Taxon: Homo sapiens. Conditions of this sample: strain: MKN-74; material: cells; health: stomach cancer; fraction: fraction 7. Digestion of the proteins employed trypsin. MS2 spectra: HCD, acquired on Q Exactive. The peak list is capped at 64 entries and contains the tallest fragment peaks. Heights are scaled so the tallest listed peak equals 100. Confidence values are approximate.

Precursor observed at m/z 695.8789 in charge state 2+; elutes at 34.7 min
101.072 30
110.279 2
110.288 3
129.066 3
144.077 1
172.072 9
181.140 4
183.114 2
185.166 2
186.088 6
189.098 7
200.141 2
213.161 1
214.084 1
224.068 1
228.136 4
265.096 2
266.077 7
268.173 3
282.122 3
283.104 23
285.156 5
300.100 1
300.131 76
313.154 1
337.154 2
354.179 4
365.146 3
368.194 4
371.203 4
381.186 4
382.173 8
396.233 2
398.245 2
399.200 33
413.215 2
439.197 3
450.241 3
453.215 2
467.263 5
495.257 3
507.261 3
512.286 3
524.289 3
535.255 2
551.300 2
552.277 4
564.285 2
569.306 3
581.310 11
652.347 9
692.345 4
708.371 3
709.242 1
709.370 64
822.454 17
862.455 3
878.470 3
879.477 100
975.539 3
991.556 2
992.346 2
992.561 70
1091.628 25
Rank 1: NGQVIGIGAGQQSR(+6) 0.99
Mods: a heavy SILAC label on R14; Molecular formula: C50[13C]6H97N21O20; Precursor mass error: +0.9 ppm; Bonds covered: 12 of 13; Source protein: Bifunctional purine biosynthesis protein ATIC (ATIC, P31939); Species: Homo sapiens; Order taken from the database: N1-G2
Labelled peaks:
y(1) 181.140
y(2) 268.173
y(3) 396.233
y(4) 524.289
y(5) 581.310
y(6) 652.347
y(7) 709.370
y(8) 822.454
y(9) 879.477
y(10) 992.561
y(11) 1091.628
b(2) 172.072
b(3) 300.131
b(4) 399.200
b(5) 512.286
b(6) 569.306
y(4)-NH3 507.261
y(5)-NH3 564.285
y(7)-NH3 692.345
y(9)-NH3 862.455
y(10)-NH3 975.539
b(3)-H2O 282.122
b(3)-NH3 283.104
b(4)-H2O 381.186
b(4)-NH3 382.173
b(5)-NH3 495.257
b(6)-H2O 551.300
b(6)-NH3 552.277
a(2) 144.077
a(4) 371.203
int. GA 129.066
int. VI-CO 185.166
int. GQ 186.088
int. QV-CO 200.141
int. VI 213.161
int. QV 228.136
int. GQV 285.156
immonium Q 101.072